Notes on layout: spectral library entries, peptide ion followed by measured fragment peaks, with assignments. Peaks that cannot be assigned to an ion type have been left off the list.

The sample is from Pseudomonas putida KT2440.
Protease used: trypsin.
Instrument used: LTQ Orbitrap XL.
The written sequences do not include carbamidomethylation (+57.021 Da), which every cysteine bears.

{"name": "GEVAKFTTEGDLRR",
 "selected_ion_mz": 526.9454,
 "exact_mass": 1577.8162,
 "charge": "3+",
 "peaks": [[159.077, 25, "a2"], [175.119, 16, "y1"], [187.071, 60, "b2"], [200.139, 4, "AK internal"], [222.655, 70, "y3(2+)"], [286.139, 31, "b3"], [308.679, 4, "y5(2+)"], [464.926, 15, "y12(3+)"], [474.250, 18, "y8(2+)"], [547.782, 82, "y9(2+)"], [611.828, 57, "y10(2+)"], [647.346, 100, "y11(2+)"], [696.882, 33, "y12(2+)"]]}
Confidence: 0.99